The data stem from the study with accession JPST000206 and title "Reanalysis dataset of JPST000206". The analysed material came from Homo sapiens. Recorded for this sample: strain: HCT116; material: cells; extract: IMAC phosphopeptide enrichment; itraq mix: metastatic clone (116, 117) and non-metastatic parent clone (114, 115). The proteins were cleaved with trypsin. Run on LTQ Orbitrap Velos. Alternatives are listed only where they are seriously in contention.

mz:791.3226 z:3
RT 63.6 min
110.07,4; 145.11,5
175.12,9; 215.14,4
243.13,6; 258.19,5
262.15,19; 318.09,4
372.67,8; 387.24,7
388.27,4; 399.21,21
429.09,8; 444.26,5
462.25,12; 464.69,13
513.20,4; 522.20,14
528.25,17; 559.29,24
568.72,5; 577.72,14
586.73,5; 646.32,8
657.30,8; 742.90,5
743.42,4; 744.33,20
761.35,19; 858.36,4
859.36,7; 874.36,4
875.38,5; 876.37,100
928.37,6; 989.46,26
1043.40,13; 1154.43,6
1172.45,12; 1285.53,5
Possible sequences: {"(itraq4)-LEGDSDDLLEDS(ph)DSEEHSR": "99%"}
Modifications: an iTRAQ 4-plex tag on the N-terminus and phosphorylation on S12; Error: +0.1 ppm; Intensity explained: 85%; Bonds covered: 15 of 18; Protein match: Dual E2 ubiquitin-conjugating enzyme/E3 ubiquitin-protein ligase BIRC6 (BIRC6, Q9NR09); Residues: 469-487; Precursor neutral mass: 2370.946 Da; Stretches of unproven order: L9-S12
Fragment assignments:
110.07	imm H
145.11	whole tag
175.12	y1+
215.14	LE-CO internal
243.13	LE internal
258.19	b1+
262.15	y2+
318.09	DSD internal
372.67	y6++
387.24	b2+
399.21	y3+
444.26	b3+
464.69	y8-H3PO4++
522.20	y9-H3PO4++
528.25	y4+
559.29	b4+
586.73	y10-H3PO4++
646.32	b5+
657.30	y5+
744.33	y6+
761.35	b6+
858.36	b7-H2O+
859.36	y7+
876.37	b7+
928.37	y8-H3PO4+
989.46	b8+
1043.40	y9-H3PO4+
1172.45	y10-H3PO4+
1285.53	y11-H3PO4+